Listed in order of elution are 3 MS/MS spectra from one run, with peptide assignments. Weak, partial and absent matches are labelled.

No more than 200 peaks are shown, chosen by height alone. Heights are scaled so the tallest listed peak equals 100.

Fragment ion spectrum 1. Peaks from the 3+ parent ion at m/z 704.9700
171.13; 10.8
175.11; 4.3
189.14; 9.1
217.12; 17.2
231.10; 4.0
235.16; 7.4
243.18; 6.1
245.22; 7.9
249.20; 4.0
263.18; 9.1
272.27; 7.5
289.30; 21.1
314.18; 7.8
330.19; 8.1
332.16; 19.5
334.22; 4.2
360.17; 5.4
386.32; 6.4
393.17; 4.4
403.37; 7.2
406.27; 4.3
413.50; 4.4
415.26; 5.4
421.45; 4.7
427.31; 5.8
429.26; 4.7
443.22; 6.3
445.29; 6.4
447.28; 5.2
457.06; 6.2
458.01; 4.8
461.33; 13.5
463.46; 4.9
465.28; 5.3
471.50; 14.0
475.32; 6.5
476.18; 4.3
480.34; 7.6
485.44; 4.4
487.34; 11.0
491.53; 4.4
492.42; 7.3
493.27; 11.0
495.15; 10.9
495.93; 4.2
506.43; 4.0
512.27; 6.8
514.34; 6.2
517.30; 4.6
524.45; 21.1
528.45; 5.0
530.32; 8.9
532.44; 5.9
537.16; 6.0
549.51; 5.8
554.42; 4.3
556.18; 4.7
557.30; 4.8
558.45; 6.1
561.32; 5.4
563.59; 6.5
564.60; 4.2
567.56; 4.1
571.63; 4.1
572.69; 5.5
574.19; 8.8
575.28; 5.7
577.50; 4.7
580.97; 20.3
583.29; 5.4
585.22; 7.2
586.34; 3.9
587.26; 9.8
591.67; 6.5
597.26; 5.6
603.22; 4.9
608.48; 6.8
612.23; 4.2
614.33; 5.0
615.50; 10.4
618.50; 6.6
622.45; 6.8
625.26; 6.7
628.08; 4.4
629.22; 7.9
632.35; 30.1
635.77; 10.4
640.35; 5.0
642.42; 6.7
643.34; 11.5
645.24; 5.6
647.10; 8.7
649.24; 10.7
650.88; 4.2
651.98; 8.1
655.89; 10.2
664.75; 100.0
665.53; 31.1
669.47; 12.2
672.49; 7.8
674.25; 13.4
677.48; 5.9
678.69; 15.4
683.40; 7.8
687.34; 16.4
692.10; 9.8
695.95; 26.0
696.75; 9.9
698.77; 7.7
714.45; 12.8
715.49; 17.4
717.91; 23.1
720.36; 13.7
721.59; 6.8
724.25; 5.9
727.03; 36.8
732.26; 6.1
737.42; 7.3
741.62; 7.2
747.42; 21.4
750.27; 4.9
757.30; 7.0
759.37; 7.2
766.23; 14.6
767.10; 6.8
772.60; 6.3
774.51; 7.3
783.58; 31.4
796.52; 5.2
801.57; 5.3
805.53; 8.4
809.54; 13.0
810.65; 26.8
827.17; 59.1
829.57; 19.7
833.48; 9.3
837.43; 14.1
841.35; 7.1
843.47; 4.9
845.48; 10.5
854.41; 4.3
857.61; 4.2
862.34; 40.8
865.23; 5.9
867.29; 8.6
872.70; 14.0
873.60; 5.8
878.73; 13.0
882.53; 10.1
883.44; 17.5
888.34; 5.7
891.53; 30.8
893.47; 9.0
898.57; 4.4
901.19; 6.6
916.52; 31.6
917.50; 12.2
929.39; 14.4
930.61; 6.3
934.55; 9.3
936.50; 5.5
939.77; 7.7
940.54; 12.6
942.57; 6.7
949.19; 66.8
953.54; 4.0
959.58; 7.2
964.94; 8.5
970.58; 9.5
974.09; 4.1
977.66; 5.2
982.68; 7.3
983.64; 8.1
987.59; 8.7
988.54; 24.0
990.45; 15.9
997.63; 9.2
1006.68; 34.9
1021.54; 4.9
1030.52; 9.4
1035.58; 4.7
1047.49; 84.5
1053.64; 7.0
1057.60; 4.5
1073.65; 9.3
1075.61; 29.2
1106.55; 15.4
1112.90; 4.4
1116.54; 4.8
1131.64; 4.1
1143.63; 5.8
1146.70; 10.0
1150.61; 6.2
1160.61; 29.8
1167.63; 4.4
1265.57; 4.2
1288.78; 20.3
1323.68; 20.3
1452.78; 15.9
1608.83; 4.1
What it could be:
#1 TDDESIEYIGKDDGNGDNR (99%)
Neutral mass: 2111.888 Da
Interpreted peaks:
175.11,y1
189.14,a2
217.12,b2
289.30,y2
314.18,b3-18
332.16,b3
461.33,y4
524.45,y10^2
530.32,b5-18
557.30,y5-18
580.97,y11^2
614.33,y6-18
632.35,y6
643.34,b6-18
717.91,y13-18^2
727.03,y13^2
747.42,y7
783.58,y14^2
827.17,y15^2 or b15^2
862.34,y8
891.53,y16^2
949.19,y17^2
953.54,b8
990.45,y9
997.63,y18-18^2
1006.68,y18^2
1030.52,y10-17
1047.49,y10
1160.61,y11
1323.68,y12
1452.78,y13

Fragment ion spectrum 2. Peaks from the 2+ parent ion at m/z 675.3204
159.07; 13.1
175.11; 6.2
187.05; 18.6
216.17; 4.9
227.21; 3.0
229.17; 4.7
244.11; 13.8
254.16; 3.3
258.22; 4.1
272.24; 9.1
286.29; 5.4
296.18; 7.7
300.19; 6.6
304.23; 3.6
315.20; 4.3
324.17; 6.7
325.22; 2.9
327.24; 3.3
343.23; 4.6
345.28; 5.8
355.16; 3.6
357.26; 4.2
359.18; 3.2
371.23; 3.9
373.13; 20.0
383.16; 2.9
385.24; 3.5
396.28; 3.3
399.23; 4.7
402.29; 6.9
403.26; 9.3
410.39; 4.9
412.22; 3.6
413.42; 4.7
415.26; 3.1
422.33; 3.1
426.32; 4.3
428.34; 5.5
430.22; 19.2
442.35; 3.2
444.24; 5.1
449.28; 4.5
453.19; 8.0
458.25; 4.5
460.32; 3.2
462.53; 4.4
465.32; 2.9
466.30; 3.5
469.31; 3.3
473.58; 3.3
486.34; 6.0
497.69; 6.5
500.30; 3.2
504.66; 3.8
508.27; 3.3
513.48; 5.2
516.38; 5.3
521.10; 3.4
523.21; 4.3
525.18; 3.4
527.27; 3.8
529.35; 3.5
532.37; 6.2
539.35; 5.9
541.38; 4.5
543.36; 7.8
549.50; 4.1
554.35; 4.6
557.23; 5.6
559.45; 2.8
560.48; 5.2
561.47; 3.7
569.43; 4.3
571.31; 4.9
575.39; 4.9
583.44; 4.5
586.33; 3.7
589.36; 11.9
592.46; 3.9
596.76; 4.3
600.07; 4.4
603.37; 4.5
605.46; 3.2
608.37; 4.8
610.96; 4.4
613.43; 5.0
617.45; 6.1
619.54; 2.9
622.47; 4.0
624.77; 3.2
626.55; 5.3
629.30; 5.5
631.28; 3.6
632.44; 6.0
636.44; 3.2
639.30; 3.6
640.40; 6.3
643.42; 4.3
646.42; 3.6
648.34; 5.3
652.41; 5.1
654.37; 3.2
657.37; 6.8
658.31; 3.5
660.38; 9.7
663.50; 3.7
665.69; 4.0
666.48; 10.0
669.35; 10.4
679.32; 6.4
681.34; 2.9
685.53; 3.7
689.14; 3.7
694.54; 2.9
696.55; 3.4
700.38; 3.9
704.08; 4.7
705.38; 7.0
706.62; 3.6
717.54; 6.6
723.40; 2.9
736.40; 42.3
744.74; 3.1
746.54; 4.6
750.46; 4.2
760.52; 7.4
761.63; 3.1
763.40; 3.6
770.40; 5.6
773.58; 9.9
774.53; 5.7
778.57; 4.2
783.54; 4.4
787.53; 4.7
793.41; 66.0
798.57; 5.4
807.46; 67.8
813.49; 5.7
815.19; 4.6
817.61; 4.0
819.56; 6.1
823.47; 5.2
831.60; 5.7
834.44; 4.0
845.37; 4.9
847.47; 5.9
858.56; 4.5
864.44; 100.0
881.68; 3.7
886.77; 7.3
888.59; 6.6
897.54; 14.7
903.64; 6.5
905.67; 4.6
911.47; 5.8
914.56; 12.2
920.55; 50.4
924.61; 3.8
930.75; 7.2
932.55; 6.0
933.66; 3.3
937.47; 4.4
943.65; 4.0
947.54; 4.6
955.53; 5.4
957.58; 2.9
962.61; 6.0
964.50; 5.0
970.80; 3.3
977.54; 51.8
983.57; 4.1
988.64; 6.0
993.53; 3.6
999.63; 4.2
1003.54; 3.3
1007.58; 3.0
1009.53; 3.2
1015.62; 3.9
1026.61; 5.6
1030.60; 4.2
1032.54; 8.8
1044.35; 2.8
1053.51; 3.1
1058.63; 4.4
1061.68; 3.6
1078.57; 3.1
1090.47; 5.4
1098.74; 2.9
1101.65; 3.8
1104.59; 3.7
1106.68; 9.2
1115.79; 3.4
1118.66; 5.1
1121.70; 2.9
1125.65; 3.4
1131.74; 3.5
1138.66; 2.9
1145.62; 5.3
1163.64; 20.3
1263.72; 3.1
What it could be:
#1 DAGEIAGFE[Carbamidomethyl]VER (60%)
#2 DAGEIAGFEVE[Carbamidomethyl]R (10%)
These differ only in where the modification sits.
Neutral mass: 1348.626 Da
Interpreted peaks under the best match:
159.07,a2
175.11,y1
187.05,b2
216.17,a3
244.11,b3
304.23,y2
355.16,b4-18
373.13,b4
403.26,y3
458.25,a5
486.34,b5
589.36,y4
666.48,precursor-18^2
736.40,y5
793.41,y6
864.44,y7
947.54,b9
977.54,y8
1106.68,y9
1145.62,y10-18
1163.64,y10

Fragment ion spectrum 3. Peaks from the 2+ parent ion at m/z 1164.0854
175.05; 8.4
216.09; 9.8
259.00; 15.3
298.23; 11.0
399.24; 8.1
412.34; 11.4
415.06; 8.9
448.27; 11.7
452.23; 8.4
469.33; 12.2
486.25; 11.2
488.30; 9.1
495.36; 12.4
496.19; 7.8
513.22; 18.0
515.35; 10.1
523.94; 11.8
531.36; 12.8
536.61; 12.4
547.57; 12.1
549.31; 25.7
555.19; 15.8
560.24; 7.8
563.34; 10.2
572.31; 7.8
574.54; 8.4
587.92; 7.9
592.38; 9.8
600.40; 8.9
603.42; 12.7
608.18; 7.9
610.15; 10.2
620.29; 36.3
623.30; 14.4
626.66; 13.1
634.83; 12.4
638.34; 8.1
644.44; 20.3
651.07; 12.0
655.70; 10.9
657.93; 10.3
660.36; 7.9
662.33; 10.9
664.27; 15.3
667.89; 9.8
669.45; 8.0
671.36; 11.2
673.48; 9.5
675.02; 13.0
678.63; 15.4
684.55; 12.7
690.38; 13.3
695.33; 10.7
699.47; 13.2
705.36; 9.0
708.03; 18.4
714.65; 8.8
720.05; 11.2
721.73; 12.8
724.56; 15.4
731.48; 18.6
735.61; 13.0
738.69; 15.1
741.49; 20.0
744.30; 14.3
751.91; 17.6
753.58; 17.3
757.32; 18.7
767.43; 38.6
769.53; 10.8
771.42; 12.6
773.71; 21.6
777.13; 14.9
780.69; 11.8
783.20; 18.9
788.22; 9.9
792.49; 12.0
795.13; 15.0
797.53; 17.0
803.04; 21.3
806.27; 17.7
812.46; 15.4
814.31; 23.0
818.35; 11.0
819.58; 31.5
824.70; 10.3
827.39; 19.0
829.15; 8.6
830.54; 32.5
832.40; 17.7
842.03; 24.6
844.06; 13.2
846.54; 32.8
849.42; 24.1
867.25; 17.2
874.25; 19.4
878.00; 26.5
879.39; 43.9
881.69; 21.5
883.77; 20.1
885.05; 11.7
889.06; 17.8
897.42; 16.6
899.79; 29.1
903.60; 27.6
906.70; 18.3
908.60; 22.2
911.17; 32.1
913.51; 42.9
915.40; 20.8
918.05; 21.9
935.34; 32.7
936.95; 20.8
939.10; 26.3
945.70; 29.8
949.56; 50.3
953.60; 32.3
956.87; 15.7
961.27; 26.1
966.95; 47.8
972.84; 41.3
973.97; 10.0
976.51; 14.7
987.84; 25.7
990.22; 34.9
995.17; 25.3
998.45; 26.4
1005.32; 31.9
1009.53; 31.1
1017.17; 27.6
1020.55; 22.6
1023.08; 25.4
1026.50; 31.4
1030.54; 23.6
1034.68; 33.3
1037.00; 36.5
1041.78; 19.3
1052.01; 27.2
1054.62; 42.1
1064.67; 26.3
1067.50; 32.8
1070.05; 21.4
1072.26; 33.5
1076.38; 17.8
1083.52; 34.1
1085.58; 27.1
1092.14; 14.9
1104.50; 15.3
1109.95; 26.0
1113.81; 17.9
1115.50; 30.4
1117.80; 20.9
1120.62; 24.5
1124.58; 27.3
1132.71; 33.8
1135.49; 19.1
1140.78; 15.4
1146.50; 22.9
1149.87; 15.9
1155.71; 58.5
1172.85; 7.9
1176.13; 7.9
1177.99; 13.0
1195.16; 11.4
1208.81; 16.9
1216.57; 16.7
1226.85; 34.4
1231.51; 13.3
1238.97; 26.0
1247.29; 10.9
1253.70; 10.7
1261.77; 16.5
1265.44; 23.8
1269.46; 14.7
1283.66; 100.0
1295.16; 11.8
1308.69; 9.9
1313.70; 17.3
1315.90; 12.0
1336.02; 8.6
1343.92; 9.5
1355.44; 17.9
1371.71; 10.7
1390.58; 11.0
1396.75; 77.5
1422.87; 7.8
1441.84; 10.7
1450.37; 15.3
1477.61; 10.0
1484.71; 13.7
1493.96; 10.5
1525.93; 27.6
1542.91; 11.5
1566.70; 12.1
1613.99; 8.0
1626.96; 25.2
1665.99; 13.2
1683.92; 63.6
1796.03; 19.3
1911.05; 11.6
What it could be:
#1 TTITNLGTELGATSSIFATDE[Carbamidomethyl]K (50%)
#2 TTITNLGTELGATSSIFATD[Carbamidomethyl]EK (20%)
These differ only in where the modification sits.
Neutral mass: 2326.156 Da
Interpreted peaks under the best match:
298.23,b3-18
399.24,b4-18
448.27,y3
531.36,b5
549.31,y4
620.29,y5
644.44,b6
673.48,a7
767.43,y6
903.60,a9
913.51,b9-18
949.56,y8-18
1054.62,y9
1113.81,y21^2
1172.85,b12
1226.85,y11
1283.66,y12
1396.75,y13
1525.93,y14
1542.91,b16-18
1626.96,y15
1683.92,y16
1911.05,y18

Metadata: The study cultivates the Antarctic nanohaloarchaeon Candidatus Nanohaloarchaeum antarcticus and shows it depends on the haloarchaeal host Halorubrum lacusprofundi. Proteomics of an enrichment co-culture rich in the nanohaloarchaeon assessed its metabolic pathways and the very large SPEARE protein. Protein from one culture was separated by gel electrophoresis into molecular-weight slices, and each slice was analysed. Experimental condition: run type: fraction series; organism: Candidatus Nanohaloarchaeum antarcticus with Halorubrum lacusprofundi (enrichment co-culture); material: cells (whole cell protein extract); extract: SDS-PAGE gel slice, in-gel trypsin digest; fraction: gel slice 95-175 kDa. The peptides result from digestion with trypsin. Mass spectrometer used: Orbitrap Fusion Lumos. Fragments were measured at unit resolution, so match them within 0.5 m/z.